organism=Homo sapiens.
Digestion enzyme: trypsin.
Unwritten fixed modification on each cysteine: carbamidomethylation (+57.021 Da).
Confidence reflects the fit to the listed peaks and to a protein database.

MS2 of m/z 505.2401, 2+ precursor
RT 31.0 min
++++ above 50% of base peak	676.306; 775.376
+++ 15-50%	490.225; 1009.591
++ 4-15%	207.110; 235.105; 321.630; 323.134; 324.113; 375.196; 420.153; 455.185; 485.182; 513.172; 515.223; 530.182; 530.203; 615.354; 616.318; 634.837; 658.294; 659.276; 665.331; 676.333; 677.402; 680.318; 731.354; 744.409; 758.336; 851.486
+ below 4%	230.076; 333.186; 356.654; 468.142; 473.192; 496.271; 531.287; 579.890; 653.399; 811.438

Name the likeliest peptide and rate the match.
#1 AYVWDNNK, 0.99

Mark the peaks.
m/z 375.20: y_3
m/z 490.23: y_4
m/z 676.31: y_5
m/z 775.38: y_6
m/z 235.11: b_2
m/z 473.19: y_4-NH3
m/z 658.29: y_5-H2O
m/z 659.28: y_5-NH3
m/z 758.34: y_6-NH3
m/z 207.11: a_2
m/z 230.08: DN internal
m/z 515.22: VWDN internal
m/z 530.20: WDNN internal

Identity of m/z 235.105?
m/z 235.105, ion b_2, the first 2 residues (AY), charge 1+.

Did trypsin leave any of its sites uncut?
The peptide contains none.

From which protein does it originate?
Acetyl-CoA carboxylase 1 (ACACA, Q13085), residues 2261 to 2268.